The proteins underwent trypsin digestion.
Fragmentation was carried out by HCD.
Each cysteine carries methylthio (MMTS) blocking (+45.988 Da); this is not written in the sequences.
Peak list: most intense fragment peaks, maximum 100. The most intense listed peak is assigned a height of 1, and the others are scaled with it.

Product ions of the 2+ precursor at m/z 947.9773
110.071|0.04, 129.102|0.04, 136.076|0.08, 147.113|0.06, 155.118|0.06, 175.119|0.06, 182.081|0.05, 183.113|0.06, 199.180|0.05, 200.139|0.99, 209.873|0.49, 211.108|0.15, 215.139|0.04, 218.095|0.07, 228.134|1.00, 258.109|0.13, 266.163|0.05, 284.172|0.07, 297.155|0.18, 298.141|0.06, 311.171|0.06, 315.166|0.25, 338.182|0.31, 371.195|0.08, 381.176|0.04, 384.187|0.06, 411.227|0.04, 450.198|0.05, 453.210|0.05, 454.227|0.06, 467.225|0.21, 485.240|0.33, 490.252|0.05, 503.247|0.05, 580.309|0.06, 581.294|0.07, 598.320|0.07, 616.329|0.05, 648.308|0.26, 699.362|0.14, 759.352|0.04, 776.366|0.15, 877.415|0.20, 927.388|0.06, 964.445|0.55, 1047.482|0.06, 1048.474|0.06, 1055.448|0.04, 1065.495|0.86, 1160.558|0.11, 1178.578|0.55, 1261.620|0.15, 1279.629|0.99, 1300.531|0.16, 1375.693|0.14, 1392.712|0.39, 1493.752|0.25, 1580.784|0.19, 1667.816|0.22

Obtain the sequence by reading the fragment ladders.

Precursor record: m/z 947.9773 | charge 2+ | neutral mass 1893.940 Da.

y fragments, read from the C-terminus, starting with one water and one proton (19.018):
y1 147.113: +128.095 = K
y2 284.172: +137.059 = H
y4 485.240: +201.068 = maybe N + S; order not shown
y5 648.308: +163.068 = Y
y6 776.366: +128.058 = Q
y7 877.415: +101.049 = T
y8 964.445: +87.030 = S
y9 1065.495: +101.050 = T
y10 1178.578: +113.083 = L/I
y11 1279.629: +101.051 = T
y12 1392.712: +113.083 = L/I
y13 1493.752: +101.040 = T
y14 1580.784: +87.032 = S
y15 1667.816: +87.032 = S
Whole peptide (MH+) minus the last y ion: 227.13 = maybe A + R, or L/I + N, or Q + V; order not shown

Reading from the N-terminal end, the b series starts at a proton (1.007):
b2 228.134: +227.127 = maybe A + R, or L/I + N, or Q + V; order not shown
b3 315.166: +87.032 = S
b5 503.247: +188.081 = maybe G + M, or S + T; order not shown
b6 616.329: +113.082 = L/I

Result: (227.127 Da)SSTLTLTSTQY(201.068 Da)HK, incomplete where a mass is shown. Each L may be isoleucine.

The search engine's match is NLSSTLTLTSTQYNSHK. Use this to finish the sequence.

227.127 Da is NL, whose residues add up to 227.127.
201.068 Da is NS, whose residues add up to 201.075.
The whole peptide comes to 1893.943 Da, against 1893.940 measured.

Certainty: 99%
Annotated peaks:
| m/z | ion |
|---|---|
| 147.113 | y1 |
| 284.172 | y2 |
| 485.240 | y4 |
| 648.308 | y5 |
| 776.366 | y6 |
| 877.415 | y7 |
| 964.445 | y8 |
| 1065.495 | y9 |
| 1178.578 | y10 |
| 1279.629 | y11 |
| 1392.712 | y12 |
| 1493.752 | y13 |
| 1580.784 | y14 |
| 1667.816 | y15 |
| 228.134 | b2 |
| 315.166 | b3 |
| 503.247 | b5 |
| 616.329 | b6 |
| 129.102 | y1-H2O |
| 266.163 | y2-H2O |
| 1047.482 | y9-H2O |
| 1048.474 | y9-NH3 |
| 1160.558 | y10-H2O |
| 1261.620 | y11-H2O |
| 1375.693 | y12-NH3 |
| 211.108 | b2-NH3 |
| 297.155 | b3-H2O |
| 298.141 | b3-NH3 |
| 384.187 | b4-H2O |
| 598.320 | b6-H2O |
| 699.362 | b7-H2O |
| 200.139 | a2 |
| 215.139 | internal TL |
| 110.071 | immonium H |
| 136.076 | immonium Y |